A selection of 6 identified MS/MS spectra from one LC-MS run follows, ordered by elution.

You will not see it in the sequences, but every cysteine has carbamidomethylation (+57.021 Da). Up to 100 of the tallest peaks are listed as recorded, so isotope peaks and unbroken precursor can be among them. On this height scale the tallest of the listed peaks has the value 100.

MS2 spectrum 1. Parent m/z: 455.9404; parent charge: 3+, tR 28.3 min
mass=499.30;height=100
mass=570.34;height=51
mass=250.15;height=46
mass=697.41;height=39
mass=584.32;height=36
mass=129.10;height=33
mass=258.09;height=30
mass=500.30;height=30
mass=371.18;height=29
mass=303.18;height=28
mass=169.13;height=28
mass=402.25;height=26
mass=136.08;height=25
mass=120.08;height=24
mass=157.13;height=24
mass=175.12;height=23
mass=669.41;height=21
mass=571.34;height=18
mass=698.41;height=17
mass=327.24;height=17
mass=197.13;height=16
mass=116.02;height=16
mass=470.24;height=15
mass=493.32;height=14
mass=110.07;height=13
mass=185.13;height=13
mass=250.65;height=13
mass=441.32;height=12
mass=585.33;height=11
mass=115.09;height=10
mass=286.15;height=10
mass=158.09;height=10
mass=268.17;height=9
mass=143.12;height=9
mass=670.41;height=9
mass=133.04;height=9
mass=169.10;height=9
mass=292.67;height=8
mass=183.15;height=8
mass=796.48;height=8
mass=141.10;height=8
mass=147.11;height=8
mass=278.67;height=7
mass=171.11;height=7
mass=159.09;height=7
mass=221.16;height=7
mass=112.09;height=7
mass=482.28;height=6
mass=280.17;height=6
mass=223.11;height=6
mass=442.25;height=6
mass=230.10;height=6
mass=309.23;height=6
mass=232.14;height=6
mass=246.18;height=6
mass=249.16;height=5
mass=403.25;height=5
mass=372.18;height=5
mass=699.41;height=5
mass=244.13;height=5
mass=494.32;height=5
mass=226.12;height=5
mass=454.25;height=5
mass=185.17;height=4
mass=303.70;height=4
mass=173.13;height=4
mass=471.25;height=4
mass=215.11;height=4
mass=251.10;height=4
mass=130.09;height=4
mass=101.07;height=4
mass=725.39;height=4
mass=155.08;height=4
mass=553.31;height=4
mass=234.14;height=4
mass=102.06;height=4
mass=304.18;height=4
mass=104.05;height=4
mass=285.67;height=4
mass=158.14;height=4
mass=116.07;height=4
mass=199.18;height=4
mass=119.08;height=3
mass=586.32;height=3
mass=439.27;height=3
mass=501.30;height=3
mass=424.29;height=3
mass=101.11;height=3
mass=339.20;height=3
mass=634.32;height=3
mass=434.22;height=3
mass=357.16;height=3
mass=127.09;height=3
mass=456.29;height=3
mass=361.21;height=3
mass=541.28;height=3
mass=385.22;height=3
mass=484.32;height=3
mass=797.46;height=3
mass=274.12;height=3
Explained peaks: 175.12 [y1], 232.14 [y2], 303.18 [y3], 402.25 [y4], 499.30 [y5], 250.15 [y5^2], 570.34 [y6], 285.67 [y6^2], 669.41 [y7], 327.24 [b3], 424.29 [b4], 584.32 [b5], 292.67 [b5^2], 697.41 [b6], 796.48 [b7], 158.09 [y1-NH3], 215.11 [y2-NH3], 286.15 [y3-NH3], 385.22 [y4-NH3], 482.28 [y5-NH3], 553.31 [y6-NH3], 309.23 [b3-H2O], 101.11 [a1], 141.10 [internal AP-CO], 143.12 [internal VA-CO], 169.10 [internal AP], 169.13 [internal VP-CO], 171.11 [internal VA], 197.13 [internal VP], 230.10 [internal PC-CO], 258.09 [internal PC], 268.17 [internal VAP], 274.12 [internal CL], 339.20 [internal APVA], 357.16 [internal VPC], 371.18 [internal PCL], 470.24 [internal VPCL], 541.28 [internal PCLVA], 112.09 [R-NH3 immonium], 133.04 [C(cam) immonium], 250.65 [y5^2 13C], 304.18 [y3 13C], 372.18 [internal PCL 13C], 403.25 [y4 13C], 471.25 [internal VPCL 13C], 500.30 [y5 13C], 501.30 [y5 13C2], 571.34 [y6 13C], 585.33 [b5 13C], 586.32 [b5 13C2], 670.41 [y7 13C], 698.41 [b6 13C], 699.41 [b6 13C2]
Peptide: KVVPCLVAPVAGR
Confidence: high
Mass error: +2.3 ppm
Precursor neutral mass: 1364.799 Da

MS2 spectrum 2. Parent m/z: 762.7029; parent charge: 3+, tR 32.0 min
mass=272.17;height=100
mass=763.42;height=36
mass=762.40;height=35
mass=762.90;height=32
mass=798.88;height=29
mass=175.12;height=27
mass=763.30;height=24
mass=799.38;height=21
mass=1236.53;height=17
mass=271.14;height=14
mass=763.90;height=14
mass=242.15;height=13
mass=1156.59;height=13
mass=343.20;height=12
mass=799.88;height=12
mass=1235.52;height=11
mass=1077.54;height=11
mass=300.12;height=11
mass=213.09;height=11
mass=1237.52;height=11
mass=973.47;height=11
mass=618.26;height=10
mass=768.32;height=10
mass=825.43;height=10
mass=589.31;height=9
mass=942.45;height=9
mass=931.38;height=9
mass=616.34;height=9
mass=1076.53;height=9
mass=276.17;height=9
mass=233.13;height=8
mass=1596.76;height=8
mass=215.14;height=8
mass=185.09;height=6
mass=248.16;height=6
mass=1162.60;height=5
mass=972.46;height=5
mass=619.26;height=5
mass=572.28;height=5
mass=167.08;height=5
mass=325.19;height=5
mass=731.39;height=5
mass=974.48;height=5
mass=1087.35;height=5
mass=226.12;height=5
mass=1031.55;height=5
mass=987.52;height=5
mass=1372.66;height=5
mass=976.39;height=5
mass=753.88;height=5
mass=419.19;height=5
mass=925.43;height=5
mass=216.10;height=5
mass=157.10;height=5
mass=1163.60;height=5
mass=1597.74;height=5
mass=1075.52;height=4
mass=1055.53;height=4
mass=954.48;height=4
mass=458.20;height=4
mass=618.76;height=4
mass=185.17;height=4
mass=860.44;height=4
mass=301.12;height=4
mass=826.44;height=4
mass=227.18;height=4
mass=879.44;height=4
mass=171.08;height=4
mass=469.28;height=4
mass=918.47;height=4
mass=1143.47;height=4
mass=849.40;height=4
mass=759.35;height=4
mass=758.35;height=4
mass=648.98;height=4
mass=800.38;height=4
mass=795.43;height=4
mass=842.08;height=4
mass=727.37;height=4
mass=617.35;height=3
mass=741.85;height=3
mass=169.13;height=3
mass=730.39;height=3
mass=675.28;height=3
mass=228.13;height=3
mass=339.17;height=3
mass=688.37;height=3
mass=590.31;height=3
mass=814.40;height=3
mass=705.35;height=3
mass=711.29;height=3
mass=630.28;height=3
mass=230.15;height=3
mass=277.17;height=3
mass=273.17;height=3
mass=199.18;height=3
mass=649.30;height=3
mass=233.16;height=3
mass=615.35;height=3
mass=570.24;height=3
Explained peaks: 175.12 [y1], 589.31 [y5], 688.37 [y6], 825.43 [y7], 954.48 [y8], 1596.76 [y14], 798.88 [y14^2], 242.15 [b3], 343.20 [b4], 849.40 [b16^2], 572.28 [y5-NH3], 649.30 [y11-NH3^2], 741.85 [y13-NH3^2], 325.19 [b4-H2O], 799.38 [y14^2 13C], 799.88 [y14^2 13C2], 800.38 [y14^2 13C3]
Peptide: AGITPSYPQGSSWEHVSNNVR
Confidence: fairly high
Mass error: +1.9 ppm
Precursor neutral mass: 2285.087 Da

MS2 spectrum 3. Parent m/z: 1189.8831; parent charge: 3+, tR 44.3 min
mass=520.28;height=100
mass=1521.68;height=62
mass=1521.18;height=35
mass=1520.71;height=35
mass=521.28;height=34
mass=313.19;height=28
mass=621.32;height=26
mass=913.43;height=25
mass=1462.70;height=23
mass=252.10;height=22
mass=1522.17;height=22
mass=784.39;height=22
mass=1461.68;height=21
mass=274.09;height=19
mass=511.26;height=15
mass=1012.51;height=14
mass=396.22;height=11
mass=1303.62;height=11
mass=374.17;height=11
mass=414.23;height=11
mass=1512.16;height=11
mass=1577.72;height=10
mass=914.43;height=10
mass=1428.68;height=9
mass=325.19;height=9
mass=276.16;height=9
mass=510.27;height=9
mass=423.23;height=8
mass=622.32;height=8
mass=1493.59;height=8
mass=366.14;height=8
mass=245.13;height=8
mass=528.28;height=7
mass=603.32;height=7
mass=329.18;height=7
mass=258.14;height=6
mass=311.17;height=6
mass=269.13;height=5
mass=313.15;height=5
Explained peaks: 276.16 [y2], 423.23 [y3], 520.28 [y4], 621.32 [y5], 311.17 [y5^2], 784.39 [y6], 913.43 [y7], 1012.51 [y8], 1303.62 [y10], 1461.68 [y12], 1520.71 [y27^2], 1577.72 [y28^2], 313.19 [b3], 414.23 [b4], 528.28 [b5], 258.14 [y2-H2O], 603.32 [y5-H2O], 1512.16 [y27-NH3^2], 396.22 [b4-H2O], 510.27 [b5-H2O], 245.13 [internal PF], 313.15 [internal TNP], 329.18 [internal ITN], 374.17 [internal PFE], 521.28 [y4 13C], 914.43 [y7 13C], 1462.70 [y12 13C]
Peptide: AQITNPSGASTECFVKDNADGTYQVEYTPFEK
Confidence: fairly high
Mass error: +3.6 ppm
Precursor neutral mass: 3566.627 Da

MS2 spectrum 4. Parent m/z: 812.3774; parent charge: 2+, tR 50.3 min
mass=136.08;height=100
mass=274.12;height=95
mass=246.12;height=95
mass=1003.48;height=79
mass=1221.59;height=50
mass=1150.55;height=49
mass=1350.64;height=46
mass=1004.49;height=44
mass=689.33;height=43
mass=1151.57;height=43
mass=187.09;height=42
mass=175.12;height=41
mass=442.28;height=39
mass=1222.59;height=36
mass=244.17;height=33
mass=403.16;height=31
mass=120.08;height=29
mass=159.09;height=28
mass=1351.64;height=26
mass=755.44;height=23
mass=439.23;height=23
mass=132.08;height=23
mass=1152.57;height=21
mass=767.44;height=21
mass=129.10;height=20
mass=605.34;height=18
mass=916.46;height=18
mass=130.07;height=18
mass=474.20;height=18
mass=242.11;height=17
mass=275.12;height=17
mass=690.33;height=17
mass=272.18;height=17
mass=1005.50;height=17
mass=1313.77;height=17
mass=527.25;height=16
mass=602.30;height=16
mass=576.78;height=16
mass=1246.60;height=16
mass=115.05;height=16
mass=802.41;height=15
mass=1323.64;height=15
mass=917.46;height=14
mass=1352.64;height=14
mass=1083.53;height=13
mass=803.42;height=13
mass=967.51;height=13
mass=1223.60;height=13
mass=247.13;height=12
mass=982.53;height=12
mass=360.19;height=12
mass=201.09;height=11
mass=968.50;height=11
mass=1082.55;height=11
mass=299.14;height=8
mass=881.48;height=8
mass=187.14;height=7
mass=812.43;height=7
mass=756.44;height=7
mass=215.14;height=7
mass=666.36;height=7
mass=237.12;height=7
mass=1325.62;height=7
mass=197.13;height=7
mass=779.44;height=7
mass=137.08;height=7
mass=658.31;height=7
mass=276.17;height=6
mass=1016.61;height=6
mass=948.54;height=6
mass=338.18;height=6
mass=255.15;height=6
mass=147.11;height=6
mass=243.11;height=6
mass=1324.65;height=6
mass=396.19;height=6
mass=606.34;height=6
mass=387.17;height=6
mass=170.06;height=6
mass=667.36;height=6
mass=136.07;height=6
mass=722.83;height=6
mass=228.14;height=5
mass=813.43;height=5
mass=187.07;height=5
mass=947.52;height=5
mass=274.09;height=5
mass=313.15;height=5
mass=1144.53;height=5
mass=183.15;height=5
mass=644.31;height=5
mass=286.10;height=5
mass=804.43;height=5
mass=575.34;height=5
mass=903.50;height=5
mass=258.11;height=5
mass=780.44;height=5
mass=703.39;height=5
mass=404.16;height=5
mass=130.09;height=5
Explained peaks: 175.12 [y1], 276.17 [y2], 439.23 [y3], 602.30 [y4], 689.33 [y5], 802.41 [y6], 916.46 [y7], 1003.48 [y8], 1150.55 [y9], 1221.59 [y10], 1350.64 [y11], 274.12 [b2], 403.16 [b3], 474.20 [b4], 246.12 [a2], 201.09 [internal EA], 228.14 [internal NL], 387.17 [internal WEA], 120.08 [F immonium], 136.08 [Y immonium], 159.09 [W immonium], 137.08 [Y immonium 13C], 247.13 [a2 13C], 275.12 [b2 13C], 404.16 [b3 13C], 690.33 [y5 13C], 803.42 [y6 13C], 917.46 [y7 13C], 1004.49 [y8 13C], 1005.50 [y8 13C2], 1222.59 [y10 13C], 1351.64 [y11 13C], 1352.64 [y11 13C2]
Peptide: SWEAFSNLSYYTR
Confidence: high
Mass error: +2.3 ppm
Precursor neutral mass: 1622.740 Da

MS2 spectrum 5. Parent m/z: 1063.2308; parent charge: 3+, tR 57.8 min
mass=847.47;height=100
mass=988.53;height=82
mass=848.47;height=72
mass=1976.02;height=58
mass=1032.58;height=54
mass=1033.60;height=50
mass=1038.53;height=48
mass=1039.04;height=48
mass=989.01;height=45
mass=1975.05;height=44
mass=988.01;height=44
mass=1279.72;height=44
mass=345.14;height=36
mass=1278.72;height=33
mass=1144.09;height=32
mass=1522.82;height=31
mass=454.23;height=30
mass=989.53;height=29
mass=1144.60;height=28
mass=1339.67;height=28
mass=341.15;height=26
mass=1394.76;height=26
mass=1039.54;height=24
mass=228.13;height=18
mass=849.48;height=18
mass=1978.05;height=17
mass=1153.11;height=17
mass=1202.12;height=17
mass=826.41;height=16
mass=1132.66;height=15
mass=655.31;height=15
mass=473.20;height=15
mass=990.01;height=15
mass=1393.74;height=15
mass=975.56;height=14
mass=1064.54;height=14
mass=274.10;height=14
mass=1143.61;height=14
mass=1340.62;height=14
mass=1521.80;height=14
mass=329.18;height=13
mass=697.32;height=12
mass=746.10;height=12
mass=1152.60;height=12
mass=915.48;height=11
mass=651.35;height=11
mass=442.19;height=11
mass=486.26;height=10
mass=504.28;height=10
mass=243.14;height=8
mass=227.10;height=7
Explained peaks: 504.28 [y4], 651.35 [y5], 847.47 [y7], 975.56 [y8], 1032.58 [y9], 1278.72 [y11], 1393.74 [y12], 1521.80 [y13], 988.01 [y17^2], 1038.53 [y18^2], 486.26 [b5], 274.10 [internal SGE], 329.18 [internal QTV], 341.15 [internal PEN], 345.14 [internal SGEA], 442.19 [internal TPEN], 848.47 [y7 13C], 849.48 [y7 13C2], 988.53 [y17^2 13C], 1039.04 [y18^2 13C], 1039.54 [y18^2 13C2], 1279.72 [y11 13C]
Peptide: IVSGEAQTVQVTPENLQDFVGKPVFTVER
Confidence: fairly high
Mass error: +4.5 ppm
Precursor neutral mass: 3186.671 Da

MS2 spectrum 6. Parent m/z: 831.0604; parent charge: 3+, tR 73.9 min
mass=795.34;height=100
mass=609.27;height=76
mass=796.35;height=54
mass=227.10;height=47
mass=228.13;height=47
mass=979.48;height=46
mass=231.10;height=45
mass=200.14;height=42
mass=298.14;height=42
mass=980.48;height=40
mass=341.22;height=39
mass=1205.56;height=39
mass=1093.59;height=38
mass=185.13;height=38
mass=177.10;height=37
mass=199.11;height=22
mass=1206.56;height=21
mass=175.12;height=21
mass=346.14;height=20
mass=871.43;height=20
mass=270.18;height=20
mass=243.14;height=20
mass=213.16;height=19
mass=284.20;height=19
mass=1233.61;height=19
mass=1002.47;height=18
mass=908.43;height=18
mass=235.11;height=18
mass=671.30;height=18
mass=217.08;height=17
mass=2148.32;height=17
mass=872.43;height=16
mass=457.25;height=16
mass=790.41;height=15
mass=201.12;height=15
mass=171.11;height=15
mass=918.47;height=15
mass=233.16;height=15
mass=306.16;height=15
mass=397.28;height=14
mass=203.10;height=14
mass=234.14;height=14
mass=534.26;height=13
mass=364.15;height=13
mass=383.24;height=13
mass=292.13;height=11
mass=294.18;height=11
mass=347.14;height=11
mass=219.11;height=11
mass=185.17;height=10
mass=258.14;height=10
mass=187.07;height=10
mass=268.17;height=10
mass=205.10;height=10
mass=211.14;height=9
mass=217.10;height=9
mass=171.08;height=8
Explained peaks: 175.12 [y1], 306.16 [y2], 609.27 [y5], 795.34 [y6], 908.43 [y7], 1205.56 [y10], 235.11 [b2], 364.15 [b3], 217.10 [b2-H2O], 346.14 [b3-H2O], 298.14 [internal PEA], 796.35 [y6 13C], 1206.56 [y10 13C]
Peptide: FSEIFLGEFDTPEAIWSSEMR
Confidence: fairly high
Mass error: +7.2 ppm
Precursor neutral mass: 2490.159 Da

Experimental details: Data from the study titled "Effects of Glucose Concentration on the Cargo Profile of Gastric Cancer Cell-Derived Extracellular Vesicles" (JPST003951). The specimen is from Mus musculus. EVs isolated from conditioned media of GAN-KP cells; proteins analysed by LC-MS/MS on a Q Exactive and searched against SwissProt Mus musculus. The sample: strain: GAN-KP gastric cancer cells; material: extracellular vesicles from conditioned medium. Digest: trypsin. Spectrometer: Q Exactive.